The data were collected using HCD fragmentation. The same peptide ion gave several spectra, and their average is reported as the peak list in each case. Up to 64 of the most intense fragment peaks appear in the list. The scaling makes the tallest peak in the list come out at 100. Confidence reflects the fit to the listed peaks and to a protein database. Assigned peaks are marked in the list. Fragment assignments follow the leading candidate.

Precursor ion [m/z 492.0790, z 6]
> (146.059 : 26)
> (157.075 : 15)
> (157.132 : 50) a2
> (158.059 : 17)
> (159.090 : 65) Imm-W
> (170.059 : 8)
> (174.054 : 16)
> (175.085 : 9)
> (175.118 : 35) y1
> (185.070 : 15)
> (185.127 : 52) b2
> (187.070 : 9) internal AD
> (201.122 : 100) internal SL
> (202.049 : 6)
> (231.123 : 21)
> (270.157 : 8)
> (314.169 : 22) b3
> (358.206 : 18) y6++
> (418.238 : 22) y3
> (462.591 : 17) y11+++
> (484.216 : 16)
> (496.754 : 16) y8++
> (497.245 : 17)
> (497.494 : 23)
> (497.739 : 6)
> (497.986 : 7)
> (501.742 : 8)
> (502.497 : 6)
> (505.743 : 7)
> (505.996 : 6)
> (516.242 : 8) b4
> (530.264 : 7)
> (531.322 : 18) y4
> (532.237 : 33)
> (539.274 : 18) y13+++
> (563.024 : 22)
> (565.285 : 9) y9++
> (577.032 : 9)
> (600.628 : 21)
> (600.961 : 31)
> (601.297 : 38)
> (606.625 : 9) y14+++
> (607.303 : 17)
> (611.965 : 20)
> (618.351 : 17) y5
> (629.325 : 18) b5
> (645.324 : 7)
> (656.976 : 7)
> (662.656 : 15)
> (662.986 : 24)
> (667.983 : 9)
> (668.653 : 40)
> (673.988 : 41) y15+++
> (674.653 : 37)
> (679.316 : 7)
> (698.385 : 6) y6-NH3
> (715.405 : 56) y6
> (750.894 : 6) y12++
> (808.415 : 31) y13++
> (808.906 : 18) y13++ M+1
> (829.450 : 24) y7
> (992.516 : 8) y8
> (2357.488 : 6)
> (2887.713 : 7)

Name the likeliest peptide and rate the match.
{"ALEW[Oxidation]LADIW[Oxidation]W[Oxidation]DDKKHYNPSLKDR": "99%"}

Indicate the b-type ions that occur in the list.
b2, b3, b4 and b5.

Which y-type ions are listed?
y1, y3, y4, y5, y6, y7, y8, y9, y11, y12, y13, y14 and y15.

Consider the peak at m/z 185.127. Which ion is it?
The peak at m/z 185.127 comes from b2, that is, the first 2 residues (AL), charge 1+.